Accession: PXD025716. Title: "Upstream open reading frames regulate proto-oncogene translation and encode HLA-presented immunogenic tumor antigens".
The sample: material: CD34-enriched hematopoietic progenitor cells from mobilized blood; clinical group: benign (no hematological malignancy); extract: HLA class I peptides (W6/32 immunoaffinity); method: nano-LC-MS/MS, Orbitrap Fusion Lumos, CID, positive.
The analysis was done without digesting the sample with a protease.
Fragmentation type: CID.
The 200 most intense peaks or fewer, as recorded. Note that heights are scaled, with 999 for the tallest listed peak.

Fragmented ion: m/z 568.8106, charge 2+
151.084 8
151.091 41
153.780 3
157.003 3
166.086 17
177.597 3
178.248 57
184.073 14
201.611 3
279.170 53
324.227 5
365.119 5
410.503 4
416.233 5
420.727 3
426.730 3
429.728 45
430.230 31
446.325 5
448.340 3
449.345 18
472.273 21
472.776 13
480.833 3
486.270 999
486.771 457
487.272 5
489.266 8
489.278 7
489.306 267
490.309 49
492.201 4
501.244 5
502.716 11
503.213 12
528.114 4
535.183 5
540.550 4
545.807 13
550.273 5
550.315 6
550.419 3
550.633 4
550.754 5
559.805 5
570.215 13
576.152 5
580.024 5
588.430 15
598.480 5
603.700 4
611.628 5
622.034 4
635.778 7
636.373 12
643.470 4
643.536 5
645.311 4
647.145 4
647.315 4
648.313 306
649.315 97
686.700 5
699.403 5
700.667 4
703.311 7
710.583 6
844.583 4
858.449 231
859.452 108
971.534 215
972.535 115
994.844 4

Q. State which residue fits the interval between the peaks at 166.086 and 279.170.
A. Peak-to-peak difference 113.084; matches leucine or isoleucine (L/I), residue mass 113.084.

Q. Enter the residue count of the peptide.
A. The peptide has 9 residues.

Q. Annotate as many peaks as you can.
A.
166.086,y(1)+ +F
279.170,y(2)+ +L
489.306,y(4)+ +PL
636.373,y(5)+ +F
501.244,b(4)+
648.313,b(5)+ +F
858.449,b(7)+ +PL
429.728,b(7)++
971.534,b(8)+ +L
486.270,b(8)++
420.727,b(7)-H2O++
559.805,precursor-H2O++
324.227,int(PLL)
430.230,b(7)++ iso1
486.771,b(8)++ iso1
487.272,b(8)++ iso2
490.309,y(4)+ iso1
649.315,b(5)+ iso1
859.452,b(7)+ iso1
972.535,b(8)+ iso1

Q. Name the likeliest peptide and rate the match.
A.
1. HYSLFPLLF (99%)

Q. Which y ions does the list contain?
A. y1, y2, y4 and y5.

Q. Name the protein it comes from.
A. Dolichyl pyrophosphate Glc1Man9GlcNAc2 alpha-1,3-glucosyltransferase (ALG8, Q9BVK2), residues 414 to 422.

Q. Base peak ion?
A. You are looking at b(8)++ at m/z 486.270, which corresponds to the first 8 residues (HYSLFPLL), charge 2+.

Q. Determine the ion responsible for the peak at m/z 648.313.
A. m/z: 648.313 | Ion: b(5)+ | Description: the first 5 residues (HYSLF), charge 1+